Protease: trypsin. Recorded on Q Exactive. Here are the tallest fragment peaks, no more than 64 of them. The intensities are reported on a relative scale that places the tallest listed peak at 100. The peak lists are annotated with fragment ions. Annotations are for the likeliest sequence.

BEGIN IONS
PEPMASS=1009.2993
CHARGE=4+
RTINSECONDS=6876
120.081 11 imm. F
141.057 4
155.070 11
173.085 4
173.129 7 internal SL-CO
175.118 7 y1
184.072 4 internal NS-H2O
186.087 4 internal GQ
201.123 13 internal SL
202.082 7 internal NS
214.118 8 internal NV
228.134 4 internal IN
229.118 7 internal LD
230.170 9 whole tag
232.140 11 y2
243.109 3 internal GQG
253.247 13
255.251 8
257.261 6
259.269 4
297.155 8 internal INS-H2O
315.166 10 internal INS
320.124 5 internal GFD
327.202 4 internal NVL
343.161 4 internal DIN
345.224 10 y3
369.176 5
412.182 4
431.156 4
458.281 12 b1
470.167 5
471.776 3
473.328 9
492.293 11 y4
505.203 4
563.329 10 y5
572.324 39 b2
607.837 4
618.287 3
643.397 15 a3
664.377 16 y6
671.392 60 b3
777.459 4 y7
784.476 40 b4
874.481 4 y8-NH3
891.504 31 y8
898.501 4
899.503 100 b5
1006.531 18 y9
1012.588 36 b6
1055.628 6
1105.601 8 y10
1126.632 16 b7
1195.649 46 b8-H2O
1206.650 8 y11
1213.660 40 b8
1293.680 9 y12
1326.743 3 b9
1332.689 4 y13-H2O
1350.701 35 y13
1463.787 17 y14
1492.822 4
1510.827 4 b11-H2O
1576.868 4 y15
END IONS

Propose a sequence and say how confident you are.
* [TMT6plex]-K[Succinyl]NVLDINSLTTVGGVIGQGFDILGSTVDNLTAFLGR (prob. 90%)

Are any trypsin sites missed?
There are none.